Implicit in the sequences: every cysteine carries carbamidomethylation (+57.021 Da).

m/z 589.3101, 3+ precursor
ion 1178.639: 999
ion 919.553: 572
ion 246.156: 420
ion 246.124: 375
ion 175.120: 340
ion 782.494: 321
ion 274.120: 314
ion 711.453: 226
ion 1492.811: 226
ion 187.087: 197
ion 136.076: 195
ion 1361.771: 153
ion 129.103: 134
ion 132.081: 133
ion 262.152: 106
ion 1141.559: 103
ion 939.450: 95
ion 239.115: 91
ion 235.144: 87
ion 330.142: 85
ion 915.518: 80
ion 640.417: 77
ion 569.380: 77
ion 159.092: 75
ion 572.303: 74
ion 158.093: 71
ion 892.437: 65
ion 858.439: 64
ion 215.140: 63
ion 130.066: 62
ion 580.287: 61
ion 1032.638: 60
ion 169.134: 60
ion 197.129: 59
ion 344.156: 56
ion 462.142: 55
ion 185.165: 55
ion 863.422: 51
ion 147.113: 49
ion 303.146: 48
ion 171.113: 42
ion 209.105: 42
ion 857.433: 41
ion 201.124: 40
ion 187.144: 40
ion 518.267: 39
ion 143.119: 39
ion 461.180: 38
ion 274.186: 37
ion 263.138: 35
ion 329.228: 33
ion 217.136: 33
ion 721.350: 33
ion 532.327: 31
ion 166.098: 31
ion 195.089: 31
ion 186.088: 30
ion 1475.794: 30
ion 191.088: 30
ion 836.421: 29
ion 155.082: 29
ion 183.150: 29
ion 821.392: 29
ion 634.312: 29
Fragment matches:
* 158.093 = y1-NH3
* 159.092 = immonium W
* 175.120 = y1
* 186.088 = internal NA
* 209.105 = internal HA
* 246.124 = a2
* 246.156 = y2
* 274.120 = b2
* 330.142 = internal GSNA
* 569.380 = y5
* 640.417 = y6
* 711.453 = y7
* 782.494 = y8
* 919.553 = y9
* 1032.638 = y10
* 1361.771 = y14
* 1475.794 = y15-NH3
* 1492.811 = y15
Ranking:
1) SWMGSNAIHAAAPILAR	0.99
Chemical formula: C78H124N24O21S
Error: -0.5 ppm
Intensity explained: 48%
Protein: Succinyl-diaminopimelate desuccinylase (dapE3, A0ABY3YYV3)
Taxon: Streptomyces rimosus

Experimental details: Species sampled: Streptomyces rimosus subsp. rimosus. Sample details: material: cells. The peptides come from proteins digested with trypsin. Instrument used: Q Exactive HF. Fragment peaks have been charge-reduced to 1+ wherever their charge could be determined.